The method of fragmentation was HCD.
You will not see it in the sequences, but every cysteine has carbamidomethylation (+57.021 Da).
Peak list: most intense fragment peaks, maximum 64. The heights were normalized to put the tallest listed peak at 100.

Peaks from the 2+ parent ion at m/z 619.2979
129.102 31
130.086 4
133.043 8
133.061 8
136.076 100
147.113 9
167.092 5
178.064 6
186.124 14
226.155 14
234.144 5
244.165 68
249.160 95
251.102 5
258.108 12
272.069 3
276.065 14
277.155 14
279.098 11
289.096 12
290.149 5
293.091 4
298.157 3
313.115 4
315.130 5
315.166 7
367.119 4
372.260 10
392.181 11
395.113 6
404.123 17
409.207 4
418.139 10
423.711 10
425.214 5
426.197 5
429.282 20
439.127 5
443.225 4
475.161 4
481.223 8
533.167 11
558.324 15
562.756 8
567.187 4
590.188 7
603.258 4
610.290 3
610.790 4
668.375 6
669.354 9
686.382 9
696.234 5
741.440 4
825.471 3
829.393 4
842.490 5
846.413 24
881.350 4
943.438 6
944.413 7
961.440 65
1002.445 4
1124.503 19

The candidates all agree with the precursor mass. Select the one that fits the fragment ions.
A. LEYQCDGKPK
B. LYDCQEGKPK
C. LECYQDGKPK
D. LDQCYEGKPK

B, that is, LYDCQEGKPK. Matched b and y ions per candidate: 6 for A, 14 for B, 6 for C and 7 for D.

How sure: confident, 99%
Fragment annotation: y1-H2O 129.102; y1-NH3 130.086; imm. C(cam) 133.043; imm. Y 136.076; y1 147.113; int. GK 186.124; y2-H2O 226.155; y2 244.165; a2 249.160; int. YD-CO 251.102; int. QE 258.108; int. DC 276.065; b2 277.155; int. YD 279.098; int. CQ 289.096; int. QEG 315.130; int. EGK 315.166; y3 372.260; b3 392.181; int. DCQ 404.123; int. CQE 418.139; y7^2 423.711; y4 429.282; int. YDC 439.127; int. QEGK 443.225; int. CQEG 475.161; y8^2 481.223; int. DCQE 533.167; y5 558.324; y9^2 562.756; int. YDCQ 567.187; prec-H2O^2 610.290; prec-NH3^2 610.790; y6-H2O 668.375; y6-NH3 669.354; y6 686.382; y7-NH3 829.393; y7 846.413; y8-H2O 943.438; y8-NH3 944.413; y8 961.440; y9 1124.503